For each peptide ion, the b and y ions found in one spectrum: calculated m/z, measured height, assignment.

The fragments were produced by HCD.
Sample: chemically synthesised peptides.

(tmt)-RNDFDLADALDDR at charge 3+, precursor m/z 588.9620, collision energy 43
<p m="175.119" h="55"/> y(1)
<p m="193.639" h="5"/> b(1)^2+
<p m="250.661" h="8"/> b(2)^2+
<p m="290.146" h="77"/> y(2)
<p m="308.174" h="84"/> b(3)^2+
<p m="381.708" h="5"/> b(4)^2+
<p m="386.271" h="3"/> b(1)
<p m="405.173" h="6"/> y(3)
<p m="439.222" h="100"/> b(5)^2+
<p m="495.764" h="9"/> b(6)^2+
<p m="500.314" h="1"/> b(2)
<p m="518.257" h="4"/> y(4)
<p m="531.282" h="7"/> b(7)^2+
<p m="588.796" h="35"/> b(8)^2+
<p m="589.294" h="41"/> y(5)
<p m="615.341" h="5"/> b(3)
<p m="624.315" h="4"/> b(9)^2+
<p m="704.321" h="8"/> y(6)
<p m="738.370" h="1"/> b(11)^2+
<p m="762.410" h="2"/> b(4)
<p m="775.358" h="7"/> y(7)
<p m="877.437" h="8"/> b(5)
<p m="888.442" h="5"/> y(8)
<p m="1150.537" h="1"/> y(10)
<p m="1176.585" h="3"/> b(8)

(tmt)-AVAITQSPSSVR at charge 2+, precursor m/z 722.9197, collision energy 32
<p m="175.119" h="56"/> y(1)
<p m="274.187" h="6"/> y(2)
<p m="301.207" h="100"/> b(1)
<p m="361.219" h="5"/> y(3)
<p m="400.276" h="85"/> b(2)
<p m="431.225" h="2"/> y(8)^2+
<p m="448.251" h="1"/> y(4)
<p m="471.313" h="84"/> b(3)
<p m="545.304" h="24"/> y(5)
<p m="584.397" h="69"/> b(4)
<p m="632.336" h="22"/> y(6)
<p m="685.445" h="31"/> b(5)
<p m="760.395" h="22"/> y(7)
<p m="813.503" h="34"/> b(6)
<p m="861.442" h="71"/> y(8)
<p m="900.535" h="59"/> b(7)
<p m="974.527" h="47"/> y(9)
<p m="1045.564" h="93"/> y(10)
<p m="1084.620" h="6"/> b(9)
<p m="1144.632" h="73"/> y(11)
<p m="1171.652" h="10"/> b(10)
<p m="1270.720" h="14"/> b(11)

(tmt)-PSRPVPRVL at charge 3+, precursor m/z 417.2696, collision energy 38
<p m="132.102" h="14"/> y(1)
<p m="231.170" h="7"/> y(2)
<p m="242.666" h="3"/> y(4)^2+
<p m="285.682" h="60"/> b(3)^2+
<p m="327.223" h="5"/> b(1)
<p m="334.208" h="6"/> b(4)^2+
<p m="340.726" h="3"/> y(6)^2+
<p m="383.742" h="50"/> b(5)^2+
<p m="387.271" h="5"/> y(3)
<p m="414.255" h="33"/> b(2)
<p m="418.777" h="3"/> y(7)^2+
<p m="432.269" h="12"/> b(6)^2+
<p m="462.293" h="4"/> y(8)^2+
<p m="484.324" h="100"/> y(4)
<p m="510.319" h="3"/> b(7)^2+
<p m="570.356" h="2"/> b(3)
<p m="583.393" h="9"/> y(5)
<p m="680.445" h="70"/> y(6)
<p m="766.477" h="1"/> b(5)

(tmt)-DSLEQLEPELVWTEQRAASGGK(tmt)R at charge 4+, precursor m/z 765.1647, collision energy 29
<p m="672.039" h="100"/> y(16)^3+
<p m="802.414" h="50"/> b(5)
<p m="1007.555" h="75"/> y(16)^2+
<p m="1044.541" h="25"/> b(7)

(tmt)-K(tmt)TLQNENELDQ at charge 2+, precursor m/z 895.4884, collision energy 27
<p m="147.076" h="3"/> y(1)
<p m="262.103" h="4"/> y(2)
<p m="375.187" h="2"/> y(3)
<p m="522.334" h="2"/> b(5)^2+
<p m="586.856" h="7"/> b(6)^2+
<p m="618.273" h="2"/> y(5)
<p m="643.877" h="7"/> b(7)^2+
<p m="688.476" h="1"/> b(2)
<p m="708.398" h="41"/> b(8)^2+
<p m="764.940" h="41"/> b(9)^2+
<p m="801.560" h="3"/> b(3)
<p m="822.454" h="100"/> b(10)^2+
<p m="929.618" h="4"/> b(4)
<p m="1043.661" h="1"/> b(5)
<p m="1172.704" h="2"/> b(6)
<p m="1286.747" h="2"/> b(7)
<p m="1415.789" h="2"/> b(8)